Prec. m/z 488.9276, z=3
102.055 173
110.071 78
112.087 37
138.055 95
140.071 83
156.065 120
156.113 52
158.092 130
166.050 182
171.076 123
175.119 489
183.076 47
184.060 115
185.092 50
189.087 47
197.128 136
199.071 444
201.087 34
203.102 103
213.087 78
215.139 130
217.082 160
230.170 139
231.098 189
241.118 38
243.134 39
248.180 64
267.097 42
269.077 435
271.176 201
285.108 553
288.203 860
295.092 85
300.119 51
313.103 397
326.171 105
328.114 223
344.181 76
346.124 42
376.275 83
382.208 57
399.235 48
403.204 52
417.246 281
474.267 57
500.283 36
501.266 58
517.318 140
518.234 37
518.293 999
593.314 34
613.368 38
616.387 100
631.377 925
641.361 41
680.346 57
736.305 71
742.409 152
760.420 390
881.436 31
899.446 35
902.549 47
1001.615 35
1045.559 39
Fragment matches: 175.119 = y1; 517.318 = b3; 230.170 = whole tag; 158.092 = y1-NH3; 616.387 = b4; 736.305 = y6; 403.204 = y3; 518.234 = y4; 112.087 = immonium R-NH3
Top candidate: [+229.1629]-TSVVLSMDNNR
Probability: 0.60
Close rivals: something unlisted, 0.40

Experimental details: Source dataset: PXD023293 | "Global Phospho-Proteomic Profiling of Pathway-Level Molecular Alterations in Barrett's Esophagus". The sample originates from Homo sapiens. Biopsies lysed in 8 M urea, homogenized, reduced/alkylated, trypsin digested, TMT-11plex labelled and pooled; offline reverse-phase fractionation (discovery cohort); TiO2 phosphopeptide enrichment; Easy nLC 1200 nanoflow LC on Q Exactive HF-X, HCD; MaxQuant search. The peptides result from digestion with trypsin. Instrument = Q Exactive HF-X. Note that fragments of known charge are reported as if singly charged.